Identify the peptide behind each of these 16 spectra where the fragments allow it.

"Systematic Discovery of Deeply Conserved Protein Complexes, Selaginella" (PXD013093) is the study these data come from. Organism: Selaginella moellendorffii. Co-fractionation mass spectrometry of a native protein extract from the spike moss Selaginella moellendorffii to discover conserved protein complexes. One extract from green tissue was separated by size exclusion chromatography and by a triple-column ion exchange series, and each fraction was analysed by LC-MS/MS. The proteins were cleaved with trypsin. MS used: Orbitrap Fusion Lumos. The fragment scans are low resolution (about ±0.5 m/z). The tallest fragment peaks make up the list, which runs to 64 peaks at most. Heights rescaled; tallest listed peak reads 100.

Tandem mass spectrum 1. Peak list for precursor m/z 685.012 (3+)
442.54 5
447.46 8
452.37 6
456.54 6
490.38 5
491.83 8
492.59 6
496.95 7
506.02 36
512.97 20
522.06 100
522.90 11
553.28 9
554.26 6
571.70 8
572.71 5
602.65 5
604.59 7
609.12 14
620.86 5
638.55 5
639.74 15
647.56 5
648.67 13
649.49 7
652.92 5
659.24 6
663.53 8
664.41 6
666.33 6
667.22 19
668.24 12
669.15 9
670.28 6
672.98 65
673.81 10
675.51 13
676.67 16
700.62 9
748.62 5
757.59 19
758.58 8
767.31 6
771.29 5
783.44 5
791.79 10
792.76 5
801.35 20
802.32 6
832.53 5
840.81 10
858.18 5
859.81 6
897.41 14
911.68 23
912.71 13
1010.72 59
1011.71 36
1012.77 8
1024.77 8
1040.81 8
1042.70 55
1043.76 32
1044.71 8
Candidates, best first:
- KNVFTGTYVPSTGFTGGYR isolated at M+1	95%
Calculated mass: 2051.0112 Da
Share of listed intensity explained: 55%
Fragment matches: 452.37 -> y4 | 506.02 -> b9^2 | 512.97 -> y10-H2O^2 | 522.06 -> y10^2 | 571.70 -> y11^2 | 639.74 -> b12-H2O^2 | 647.56 -> b6 | 648.67 -> b12^2 | 700.62 -> y6 | 748.62 -> b7 | 757.59 -> y7 | 758.58 -> y7 M+1 | 801.35 -> b15^2 | 858.18 -> b17^2 | 911.68 -> b8 | 912.71 -> b8 M+1 | 1010.72 -> b9 | 1011.71 -> b9 M+1 | 1042.70 -> y10 | 1043.76 -> y10 M+1

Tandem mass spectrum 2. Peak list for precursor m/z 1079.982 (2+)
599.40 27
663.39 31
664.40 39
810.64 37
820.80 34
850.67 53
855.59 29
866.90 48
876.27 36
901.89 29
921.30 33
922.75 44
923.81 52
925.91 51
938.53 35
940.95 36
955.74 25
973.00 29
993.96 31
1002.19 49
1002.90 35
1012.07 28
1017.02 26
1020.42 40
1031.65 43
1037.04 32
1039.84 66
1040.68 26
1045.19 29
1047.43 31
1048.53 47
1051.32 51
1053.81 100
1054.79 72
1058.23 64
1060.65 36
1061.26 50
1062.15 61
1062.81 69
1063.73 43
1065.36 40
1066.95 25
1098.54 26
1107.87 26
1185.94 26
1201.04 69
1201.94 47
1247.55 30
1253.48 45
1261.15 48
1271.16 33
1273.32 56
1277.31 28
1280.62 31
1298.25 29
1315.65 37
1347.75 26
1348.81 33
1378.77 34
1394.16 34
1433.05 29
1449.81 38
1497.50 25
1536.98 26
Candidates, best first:
- SYASSQSTFFQDFGNAM(+15.99)VR	55%
Fragment matches: 810.64 -> y7 | 876.27 -> y15^2 | 925.91 -> y8 | 1053.81 -> y9 | 1054.79 -> y9 M+1 | 1201.04 -> y10 | 1201.94 -> y10 M+1 | 1347.75 -> y11 | 1536.98 -> b14-NH3

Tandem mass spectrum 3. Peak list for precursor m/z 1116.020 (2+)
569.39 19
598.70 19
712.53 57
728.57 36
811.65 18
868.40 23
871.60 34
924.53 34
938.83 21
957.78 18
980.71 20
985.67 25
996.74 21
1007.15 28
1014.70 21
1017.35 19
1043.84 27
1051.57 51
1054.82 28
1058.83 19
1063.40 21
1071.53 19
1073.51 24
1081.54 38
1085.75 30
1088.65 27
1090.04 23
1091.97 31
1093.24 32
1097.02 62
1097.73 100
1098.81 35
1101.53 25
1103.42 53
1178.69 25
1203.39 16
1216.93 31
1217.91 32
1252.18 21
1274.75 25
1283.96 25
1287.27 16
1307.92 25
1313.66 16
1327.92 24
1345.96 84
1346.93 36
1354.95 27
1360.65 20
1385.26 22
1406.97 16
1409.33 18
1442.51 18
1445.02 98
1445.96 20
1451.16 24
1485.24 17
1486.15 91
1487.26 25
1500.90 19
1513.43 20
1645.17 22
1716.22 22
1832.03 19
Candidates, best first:
- EDN(+0.98)NLSLVEYELVNVVDEH	50%
- EDNN(+0.98)LSLVEYELVNVVDEH	45%
Fragment matches under the best match: 569.39 -> b5-H2O | 598.70 -> y5 | 712.53 -> y6 | 811.65 -> y7 | 924.53 -> y8 | 1051.57 -> y18^2 | 1178.69 -> b10 | 1216.93 -> y10 | 1307.92 -> b11 | 1327.92 -> y11-H2O | 1345.96 -> y11 | 1346.93 -> y11 M+1 | 1445.02 -> y12 | 1445.96 -> y12 M+1 | 1645.17 -> y14 | 1832.03 -> b16

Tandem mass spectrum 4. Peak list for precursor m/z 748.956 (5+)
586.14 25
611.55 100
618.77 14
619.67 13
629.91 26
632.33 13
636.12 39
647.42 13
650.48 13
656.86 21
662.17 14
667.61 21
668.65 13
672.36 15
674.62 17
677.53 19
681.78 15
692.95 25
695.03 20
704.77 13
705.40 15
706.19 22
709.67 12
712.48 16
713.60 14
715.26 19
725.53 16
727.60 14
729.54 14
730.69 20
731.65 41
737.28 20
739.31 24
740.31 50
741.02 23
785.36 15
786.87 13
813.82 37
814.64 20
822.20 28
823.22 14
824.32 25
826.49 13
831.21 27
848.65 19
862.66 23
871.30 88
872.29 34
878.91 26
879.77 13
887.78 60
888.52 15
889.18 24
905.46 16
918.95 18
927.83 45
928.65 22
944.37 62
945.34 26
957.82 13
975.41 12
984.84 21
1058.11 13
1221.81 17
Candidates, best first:
- LHFHDC(+57.02)FVNGC(+57.02)DASILLDGANLEQN(+0.98)ARPNAGSAR	30%
- LHFHDC(+57.02)FVNGC(+57.02)DASILLDGANLEQNARPNAGSAR isolated at M+1	20%
- LHFHDC(+57.02)FVNGC(+57.02)DASILLDGANLEQ(+0.98)NARPNAGSAR	10%
- LHFHDC(+57.02)FVNGC(+57.02)DASILLDGANLEQNARPN(+0.98)AGSAR	5%
Fragment matches under the best match: 632.33 -> b5-H2O | 672.36 -> y7 | 813.82 -> y16^2 | 871.30 -> y17^2 | 887.78 -> b15^2 | 927.83 -> y18^2 | 944.37 -> b16^2 | 984.84 -> y19^2 | 1058.11 -> b18^2

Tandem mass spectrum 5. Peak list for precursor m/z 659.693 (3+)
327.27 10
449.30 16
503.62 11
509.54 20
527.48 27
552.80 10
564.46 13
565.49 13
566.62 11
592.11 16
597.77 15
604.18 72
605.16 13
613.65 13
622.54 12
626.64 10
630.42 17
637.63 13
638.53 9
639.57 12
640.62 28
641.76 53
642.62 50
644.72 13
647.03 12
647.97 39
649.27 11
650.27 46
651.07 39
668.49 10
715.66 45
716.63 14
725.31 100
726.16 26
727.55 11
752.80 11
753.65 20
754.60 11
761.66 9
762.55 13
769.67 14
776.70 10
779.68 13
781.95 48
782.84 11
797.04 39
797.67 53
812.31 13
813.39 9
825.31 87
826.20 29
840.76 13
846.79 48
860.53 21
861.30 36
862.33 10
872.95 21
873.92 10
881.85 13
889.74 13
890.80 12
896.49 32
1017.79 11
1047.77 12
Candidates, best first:
- SPAASLLEPGVLSLHVGDGR isolated at M+2	60%
Fragment matches: 327.27 -> b4 | 509.54 -> b6-H2O | 527.48 -> b6 | 604.18 -> y12^2 | 622.54 -> b7-H2O or y6-H2O | 640.62 -> b7 or y6 | 668.49 -> y13^2 or b14^2 | 725.31 -> y14^2 | 753.65 -> y7 | 754.60 -> y7 M+1 | 769.67 -> b8 | 825.31 -> y16^2 | 840.76 -> y8 | 872.95 -> b18^2

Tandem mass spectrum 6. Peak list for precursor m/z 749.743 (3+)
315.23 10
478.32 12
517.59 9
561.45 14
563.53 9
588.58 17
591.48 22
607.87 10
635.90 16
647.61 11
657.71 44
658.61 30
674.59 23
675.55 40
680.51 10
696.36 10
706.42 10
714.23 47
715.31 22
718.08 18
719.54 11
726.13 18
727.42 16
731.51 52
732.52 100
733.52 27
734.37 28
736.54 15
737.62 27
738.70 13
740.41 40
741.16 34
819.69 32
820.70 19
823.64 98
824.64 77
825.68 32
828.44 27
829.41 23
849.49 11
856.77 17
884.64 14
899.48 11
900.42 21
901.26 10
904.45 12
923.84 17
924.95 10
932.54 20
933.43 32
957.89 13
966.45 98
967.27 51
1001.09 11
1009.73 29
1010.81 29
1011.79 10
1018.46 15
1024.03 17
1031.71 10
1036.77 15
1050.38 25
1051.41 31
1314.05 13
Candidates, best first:
- NSIYLPDVQALVISGSAAEGLK isolated at M+2	99%
Calculated mass: 2244.2002 Da
Share of listed intensity explained: 36%
Fragment matches: 315.23 -> b3 | 478.32 -> b4 | 517.59 -> y5 | 588.58 -> y6 | 591.48 -> b5 | 607.87 -> b11^2 | 657.71 -> b12^2 | 675.55 -> y7 | 714.23 -> b13^2 | 732.52 -> y8 | 733.52 -> y8 M+1 | 819.69 -> y9 | 820.70 -> y9 M+1 | 828.44 -> y17^2 | 884.64 -> y18^2 or b8-H2O | 932.54 -> y10 | 966.45 -> y19^2 | 1031.71 -> y11 | 1050.38 -> b21^2

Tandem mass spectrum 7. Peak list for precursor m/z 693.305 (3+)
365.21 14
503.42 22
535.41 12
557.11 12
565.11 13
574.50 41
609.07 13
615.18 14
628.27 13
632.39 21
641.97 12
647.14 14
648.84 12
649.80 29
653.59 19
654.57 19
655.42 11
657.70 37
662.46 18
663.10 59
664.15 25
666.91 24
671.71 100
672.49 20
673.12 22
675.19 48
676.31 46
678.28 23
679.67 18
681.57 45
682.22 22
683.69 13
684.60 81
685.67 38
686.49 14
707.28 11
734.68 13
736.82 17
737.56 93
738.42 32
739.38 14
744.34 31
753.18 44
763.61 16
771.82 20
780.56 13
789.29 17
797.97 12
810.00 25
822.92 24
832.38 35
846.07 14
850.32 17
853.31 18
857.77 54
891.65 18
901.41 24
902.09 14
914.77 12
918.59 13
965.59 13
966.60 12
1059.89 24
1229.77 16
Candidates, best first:
- SW(+3.99)SPSGTDGSFDIYASDGPK	35%
Fragment matches: 365.21 -> b3 | 503.42 -> y5 | 574.50 -> y6 | 662.46 -> b13-H2O^2 | 671.71 -> b13^2 | 707.28 -> b7 | 736.82 -> y14^2 | 753.18 -> b14^2 | 850.32 -> y8 | 857.77 -> y17^2 | 965.59 -> y9

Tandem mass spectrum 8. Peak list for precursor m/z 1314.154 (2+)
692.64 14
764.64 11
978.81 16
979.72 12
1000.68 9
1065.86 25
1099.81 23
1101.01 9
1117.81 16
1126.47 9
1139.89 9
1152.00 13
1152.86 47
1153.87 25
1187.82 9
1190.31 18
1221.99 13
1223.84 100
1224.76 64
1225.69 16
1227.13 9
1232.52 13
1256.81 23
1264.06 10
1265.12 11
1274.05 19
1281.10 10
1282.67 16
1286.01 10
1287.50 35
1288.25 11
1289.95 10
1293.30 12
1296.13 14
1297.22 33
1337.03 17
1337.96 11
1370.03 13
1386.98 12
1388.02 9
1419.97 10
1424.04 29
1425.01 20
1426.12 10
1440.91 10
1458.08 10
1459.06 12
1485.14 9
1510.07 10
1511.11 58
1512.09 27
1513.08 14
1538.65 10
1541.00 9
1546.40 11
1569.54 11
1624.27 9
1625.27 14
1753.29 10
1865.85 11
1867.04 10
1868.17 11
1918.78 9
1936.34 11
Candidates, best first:
- M(+15.99)LVSVTNNEISSIASSSQAAANW(+3.99)VK	35%
Fragment matches: 692.64 -> y6 | 978.81 -> y9 | 979.72 -> y9 M+1 | 1065.86 -> y10 | 1099.81 -> b10-H2O | 1101.01 -> b10-H2O M+1 | 1117.81 -> b10 | 1152.86 -> y11 | 1153.87 -> y11 M+1 | 1187.82 -> b11-NH3 | 1223.84 -> y12 | 1224.76 -> y12 M+1 | 1337.03 -> y13 | 1337.96 -> y13 M+1 | 1386.98 -> b13-H2O | 1388.02 -> b13-H2O M+1 | 1424.04 -> y14 | 1425.01 -> y14 M+1 | 1458.08 -> b14-H2O | 1459.06 -> b14-NH3 | 1511.11 -> y15 | 1512.09 -> y15 M+1 | 1753.29 -> y17 | 1936.34 -> b19

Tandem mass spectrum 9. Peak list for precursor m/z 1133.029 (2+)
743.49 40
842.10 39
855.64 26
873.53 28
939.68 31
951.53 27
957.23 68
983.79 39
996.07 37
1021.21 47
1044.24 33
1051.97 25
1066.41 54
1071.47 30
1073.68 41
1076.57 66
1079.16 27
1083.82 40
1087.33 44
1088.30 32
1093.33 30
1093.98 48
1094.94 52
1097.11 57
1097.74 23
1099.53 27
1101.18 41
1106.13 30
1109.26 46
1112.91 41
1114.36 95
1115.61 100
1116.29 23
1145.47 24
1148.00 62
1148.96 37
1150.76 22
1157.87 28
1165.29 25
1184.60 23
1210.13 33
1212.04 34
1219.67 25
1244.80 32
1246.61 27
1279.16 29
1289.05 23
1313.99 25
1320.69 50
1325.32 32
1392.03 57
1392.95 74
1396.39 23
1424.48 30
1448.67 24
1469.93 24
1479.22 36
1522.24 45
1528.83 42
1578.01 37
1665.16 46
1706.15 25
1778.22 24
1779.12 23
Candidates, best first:
- KGSDVISGEFGNEGSGAQSYFK isolated at M+1	85%
Calculated mass: 2263.0393 Da
Share of listed intensity explained: 15%
Fragment matches: 743.49 -> y6 | 855.64 -> b9-H2O | 873.53 -> b9 | 1073.68 -> y10 | 1244.80 -> y12 | 1320.69 -> b13 | 1392.03 -> y13 | 1578.01 -> y15 | 1665.16 -> y16

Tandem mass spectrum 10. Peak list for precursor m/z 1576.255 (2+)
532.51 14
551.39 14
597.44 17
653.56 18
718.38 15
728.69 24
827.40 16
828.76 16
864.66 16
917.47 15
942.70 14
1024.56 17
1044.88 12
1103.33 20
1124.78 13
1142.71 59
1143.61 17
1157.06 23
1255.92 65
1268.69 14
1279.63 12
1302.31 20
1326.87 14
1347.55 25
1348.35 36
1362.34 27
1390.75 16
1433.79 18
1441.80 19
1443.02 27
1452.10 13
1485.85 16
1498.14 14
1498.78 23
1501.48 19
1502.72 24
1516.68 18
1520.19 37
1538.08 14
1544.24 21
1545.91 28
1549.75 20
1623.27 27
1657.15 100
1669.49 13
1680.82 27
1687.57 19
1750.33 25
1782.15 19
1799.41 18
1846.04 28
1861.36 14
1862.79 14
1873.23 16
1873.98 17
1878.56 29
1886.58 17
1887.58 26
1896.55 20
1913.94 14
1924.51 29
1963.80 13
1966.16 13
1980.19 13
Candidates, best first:
- QTVVSDGQYNYNNLLDAIVDTVYAAM(+15.99)EK isolated at M+1	25%
Fragment matches: 728.69 -> y6 | 1124.78 -> y10-H2O | 1142.71 -> y10 | 1143.61 -> y10 M+1 | 1255.92 -> y11 or b11 | 1326.87 -> y12 | 1362.34 -> y24^2 | 1441.80 -> y13 | 1538.08 -> y14-NH3 | 1782.15 -> y16

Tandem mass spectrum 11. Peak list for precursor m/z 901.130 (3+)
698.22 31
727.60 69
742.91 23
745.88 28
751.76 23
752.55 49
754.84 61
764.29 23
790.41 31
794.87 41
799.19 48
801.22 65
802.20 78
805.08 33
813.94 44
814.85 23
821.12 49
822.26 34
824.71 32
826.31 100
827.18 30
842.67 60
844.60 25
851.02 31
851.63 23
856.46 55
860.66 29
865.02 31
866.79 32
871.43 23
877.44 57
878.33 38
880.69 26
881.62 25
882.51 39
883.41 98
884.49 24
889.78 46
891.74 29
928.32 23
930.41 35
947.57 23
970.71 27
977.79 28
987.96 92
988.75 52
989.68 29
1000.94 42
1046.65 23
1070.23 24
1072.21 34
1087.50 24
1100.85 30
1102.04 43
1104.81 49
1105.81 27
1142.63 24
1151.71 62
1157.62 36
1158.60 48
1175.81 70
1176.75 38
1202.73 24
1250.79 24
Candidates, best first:
- LRPQDLNYPTITIADFDPETPQR isolated at M+1	80%
Fragment matches: 727.60 -> y6 | 799.19 -> b14^2 | 842.67 -> y7 | 851.02 -> y15^2 | 930.41 -> b16^2 | 987.96 -> b17^2 | 1100.85 -> b19^2 | 1104.81 -> y9 | 1105.81 -> y9 M+1 | 1175.81 -> y10 | 1176.75 -> y10 M+1

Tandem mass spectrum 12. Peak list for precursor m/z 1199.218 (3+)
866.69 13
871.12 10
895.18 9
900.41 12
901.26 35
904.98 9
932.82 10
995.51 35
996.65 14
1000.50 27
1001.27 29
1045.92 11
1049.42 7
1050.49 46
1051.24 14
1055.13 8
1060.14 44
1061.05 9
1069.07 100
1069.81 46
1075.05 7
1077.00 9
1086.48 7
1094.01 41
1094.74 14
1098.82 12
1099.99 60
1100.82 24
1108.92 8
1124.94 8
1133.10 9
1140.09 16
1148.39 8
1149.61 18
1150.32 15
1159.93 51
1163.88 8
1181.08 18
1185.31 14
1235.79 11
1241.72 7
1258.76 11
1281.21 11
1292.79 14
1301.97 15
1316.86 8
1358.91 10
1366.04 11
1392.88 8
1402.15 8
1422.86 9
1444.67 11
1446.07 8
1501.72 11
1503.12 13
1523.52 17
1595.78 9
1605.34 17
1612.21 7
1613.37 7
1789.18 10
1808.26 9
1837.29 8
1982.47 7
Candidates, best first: unassigned

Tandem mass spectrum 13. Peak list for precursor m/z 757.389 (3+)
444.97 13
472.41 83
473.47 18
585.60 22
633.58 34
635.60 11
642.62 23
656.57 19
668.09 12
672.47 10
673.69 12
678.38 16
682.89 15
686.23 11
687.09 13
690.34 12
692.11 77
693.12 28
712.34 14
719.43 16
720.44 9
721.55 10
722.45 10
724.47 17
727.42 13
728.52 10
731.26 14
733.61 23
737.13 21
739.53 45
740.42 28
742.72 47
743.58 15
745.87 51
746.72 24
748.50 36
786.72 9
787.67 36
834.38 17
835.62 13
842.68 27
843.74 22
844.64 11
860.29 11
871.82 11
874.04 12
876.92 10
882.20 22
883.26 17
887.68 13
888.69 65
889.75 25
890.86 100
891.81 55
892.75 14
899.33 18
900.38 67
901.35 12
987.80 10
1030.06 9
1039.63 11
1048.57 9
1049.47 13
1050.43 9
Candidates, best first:
- AIC(+57.02)IVHNETSTGVTN(+0.98)SIPSIR	50%
- AIC(+57.02)IVHN(+0.98)ETSTGVTNSIPSIR	5%
Fragment matches under the best match: 472.41 -> y4 | 473.47 -> y4 M+1 | 585.60 -> y5 | 633.58 -> b12-H2O^2 | 642.62 -> b12^2 | 672.47 -> y6 | 692.11 -> b13^2 | 742.72 -> b14^2 | 787.67 -> y7 | 888.69 -> y8 | 889.75 -> y8 M+1 | 900.38 -> b17^2 | 987.80 -> y9

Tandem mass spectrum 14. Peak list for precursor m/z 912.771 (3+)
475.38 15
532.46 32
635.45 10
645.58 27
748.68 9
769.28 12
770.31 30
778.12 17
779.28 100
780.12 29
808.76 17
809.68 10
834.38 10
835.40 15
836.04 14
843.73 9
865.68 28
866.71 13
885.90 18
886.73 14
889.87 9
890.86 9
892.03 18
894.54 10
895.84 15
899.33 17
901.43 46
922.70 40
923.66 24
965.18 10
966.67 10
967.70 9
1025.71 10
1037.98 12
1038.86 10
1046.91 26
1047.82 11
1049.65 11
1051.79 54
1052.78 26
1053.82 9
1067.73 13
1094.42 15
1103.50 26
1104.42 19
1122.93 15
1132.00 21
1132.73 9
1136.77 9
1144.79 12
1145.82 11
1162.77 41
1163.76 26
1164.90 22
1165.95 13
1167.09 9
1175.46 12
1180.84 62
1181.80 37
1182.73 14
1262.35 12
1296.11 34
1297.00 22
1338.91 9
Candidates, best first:
- LTSLDESSMTIGTSM(+15.99)IEGGYLGSQLK isolated at M+2	85%
Calculated mass: 2733.3089 Da
Share of listed intensity explained: 32%
Fragment matches: 475.38 -> y4 | 532.46 -> y5 | 645.58 -> y6 | 779.28 -> y15^2 | 808.76 -> y7 | 809.68 -> y7 M+1 | 865.68 -> y8 | 866.71 -> y8 M+1 | 922.70 -> y9 | 923.66 -> y9 M+1 | 1051.79 -> y10 | 1052.78 -> y10 M+1 | 1103.50 -> y21^2

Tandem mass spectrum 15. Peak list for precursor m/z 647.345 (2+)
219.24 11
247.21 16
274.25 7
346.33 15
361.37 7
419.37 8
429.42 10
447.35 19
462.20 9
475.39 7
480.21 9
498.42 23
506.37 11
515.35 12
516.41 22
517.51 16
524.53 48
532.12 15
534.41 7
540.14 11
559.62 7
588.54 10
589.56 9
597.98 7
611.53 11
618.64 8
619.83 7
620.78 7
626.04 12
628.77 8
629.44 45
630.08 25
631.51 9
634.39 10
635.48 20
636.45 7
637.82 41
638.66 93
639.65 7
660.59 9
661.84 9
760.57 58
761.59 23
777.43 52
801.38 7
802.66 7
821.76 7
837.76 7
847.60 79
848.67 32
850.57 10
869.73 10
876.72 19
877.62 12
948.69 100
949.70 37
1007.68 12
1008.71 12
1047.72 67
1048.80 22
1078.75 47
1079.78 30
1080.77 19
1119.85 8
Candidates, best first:
- FVVTSN(+0.98)GSNLVR	60%
- FVVTSNGSN(+0.98)LVR	25%
Fragment matches under the best match: 219.24 -> a2 | 247.21 -> b2 | 274.25 -> y2 | 346.33 -> b3 | 419.37 -> a4 | 429.42 -> b4-H2O | 447.35 -> b4 | 506.37 -> a5 | 516.41 -> b5-H2O | 524.53 -> y10^2 | 534.41 -> b5 | 588.54 -> y5 | 631.51 -> b6-H2O | 638.66 -> precursor-H2O^2 | 760.57 -> y7 | 761.59 -> y7 M+1 | 847.60 -> y8 | 848.67 -> y8 M+1 | 948.69 -> y9 | 949.70 -> y9 M+1 | 1047.72 -> y10 | 1048.80 -> y10 M+1 | 1119.85 -> b11

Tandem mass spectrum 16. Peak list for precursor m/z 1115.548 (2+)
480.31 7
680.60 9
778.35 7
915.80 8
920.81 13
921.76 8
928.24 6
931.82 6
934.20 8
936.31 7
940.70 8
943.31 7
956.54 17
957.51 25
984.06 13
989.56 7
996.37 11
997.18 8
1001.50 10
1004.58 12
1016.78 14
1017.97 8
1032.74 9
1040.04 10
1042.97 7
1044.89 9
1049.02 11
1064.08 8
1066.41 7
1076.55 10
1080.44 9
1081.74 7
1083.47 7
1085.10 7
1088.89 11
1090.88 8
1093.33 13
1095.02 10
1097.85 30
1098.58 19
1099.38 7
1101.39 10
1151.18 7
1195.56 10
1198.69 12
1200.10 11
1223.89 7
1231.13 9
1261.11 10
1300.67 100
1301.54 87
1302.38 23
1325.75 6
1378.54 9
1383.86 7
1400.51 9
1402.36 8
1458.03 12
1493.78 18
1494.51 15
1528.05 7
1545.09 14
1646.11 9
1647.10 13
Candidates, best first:
- SPLSSITSGSDGGYQLSLFEGK	85%
Calculated mass: 2229.0801 Da
Share of listed intensity explained: 10%
Fragment matches: 480.31 -> y4 | 680.60 -> y6 | 1032.74 -> b11 | 1198.69 -> y11 | 1383.86 -> y13-NH3 | 1458.03 -> y14 | 1528.05 -> y15-NH3 | 1545.09 -> y15 | 1646.11 -> y16